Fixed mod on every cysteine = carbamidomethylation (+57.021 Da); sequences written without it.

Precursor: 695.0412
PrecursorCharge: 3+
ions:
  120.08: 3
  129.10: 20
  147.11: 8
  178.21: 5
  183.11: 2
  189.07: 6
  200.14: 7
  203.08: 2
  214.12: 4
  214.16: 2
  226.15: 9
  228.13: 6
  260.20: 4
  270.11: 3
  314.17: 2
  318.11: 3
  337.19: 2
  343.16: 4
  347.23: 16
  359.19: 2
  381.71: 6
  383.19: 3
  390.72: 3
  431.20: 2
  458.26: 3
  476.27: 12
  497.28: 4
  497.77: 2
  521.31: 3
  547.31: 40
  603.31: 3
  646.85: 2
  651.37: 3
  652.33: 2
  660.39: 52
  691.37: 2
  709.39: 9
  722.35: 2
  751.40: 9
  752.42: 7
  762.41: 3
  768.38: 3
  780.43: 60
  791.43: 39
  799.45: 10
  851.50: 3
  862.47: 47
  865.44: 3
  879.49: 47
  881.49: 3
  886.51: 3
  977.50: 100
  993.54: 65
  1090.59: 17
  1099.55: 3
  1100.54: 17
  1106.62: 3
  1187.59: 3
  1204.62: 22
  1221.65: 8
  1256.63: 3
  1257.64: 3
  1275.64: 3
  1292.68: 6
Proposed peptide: KPPPTTSAVNLDAMIAESLK, probability 0.99
Source protein: Coiled-coil and C2 domain-containing protein 1-like isoform X1 (LOC113508184, A0A7E5X3I3); Organism: Trichoplusia ni
Annotated peaks:
mz,ion
129.10,y1-H2O
147.11,y1
200.14,NL-CO internal
203.08,AM internal
214.12,VN internal
226.15,b2
228.13,NL internal
260.20,y2
314.17,IAE internal
318.11,DAM internal
343.16,NLD internal
347.23,y3
359.19,TSAV internal
381.71,b8-H2O²⁺
390.72,b8²⁺
431.20,LDAM internal
458.26,y4-H2O
476.27,y4
497.28,b10²⁺
521.31,b5
547.31,y5
646.85,b13²⁺
660.39,y6
691.37,b7-H2O
709.39,b7
762.41,b8-H2O
780.43,b8
791.43,y7
851.50,a9
862.47,y8
879.49,b9
977.50,y9
993.54,b10
1090.59,y10
1106.62,b11
1187.59,y11-NH3
1204.62,y11
1221.65,b12
1292.68,b13

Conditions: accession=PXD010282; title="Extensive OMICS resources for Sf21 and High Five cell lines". The study covers Spodoptera frugiperda and Trichoplusia ni. Experimental condition: strain: High Five; material: cells; extract: tryptic peptides, high pH reversed-phase prefractionated; method: MaxQuant Andromeda peak list, HCD FTMS. The protease here was trypsin. The peak lists were processed by MaxQuant, which moves fragments of known charge to their 1+ m/z.